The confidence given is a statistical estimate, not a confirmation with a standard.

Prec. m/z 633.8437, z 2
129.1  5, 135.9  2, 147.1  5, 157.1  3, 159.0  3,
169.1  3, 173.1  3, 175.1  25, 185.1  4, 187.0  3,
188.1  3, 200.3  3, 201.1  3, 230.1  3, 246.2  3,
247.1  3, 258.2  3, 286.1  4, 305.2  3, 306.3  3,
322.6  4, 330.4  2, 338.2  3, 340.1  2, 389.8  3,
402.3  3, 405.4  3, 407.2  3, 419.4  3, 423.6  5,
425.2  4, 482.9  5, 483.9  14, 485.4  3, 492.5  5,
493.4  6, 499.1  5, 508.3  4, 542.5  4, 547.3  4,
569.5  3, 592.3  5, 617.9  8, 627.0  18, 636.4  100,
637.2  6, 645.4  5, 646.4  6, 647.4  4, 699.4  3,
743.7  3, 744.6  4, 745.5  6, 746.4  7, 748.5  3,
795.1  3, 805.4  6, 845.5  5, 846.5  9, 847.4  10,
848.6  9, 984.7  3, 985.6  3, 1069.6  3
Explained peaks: 175.1 = y1+, 419.4 = y3+, 636.4 = b6+, 157.1 = y1-H2O+, 286.1 = y2-H2O+
Candidate peptides:
- VRGPLLPDDER (0.35)
- EGVHTVGELVAR (0.25)
The evidence is split between these peptides.

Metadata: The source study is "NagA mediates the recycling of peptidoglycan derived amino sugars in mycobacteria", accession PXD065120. The sample derives from Mycolicibacterium smegmatis. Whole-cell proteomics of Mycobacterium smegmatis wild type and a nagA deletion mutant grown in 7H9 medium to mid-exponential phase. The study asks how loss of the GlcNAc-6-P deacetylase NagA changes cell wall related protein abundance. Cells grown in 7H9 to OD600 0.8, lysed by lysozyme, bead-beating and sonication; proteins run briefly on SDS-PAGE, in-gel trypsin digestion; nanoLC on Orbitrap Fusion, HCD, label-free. Recorded for this sample: material: whole cells; medium: Middlebrook 7H9; time: mid-exponential phase (OD600 0.8); genotype: wild type. Peptides were produced with trypsin as the protease. Instrument: Orbitrap Fusion. Fragment m/z values are accurate only to about 0.5.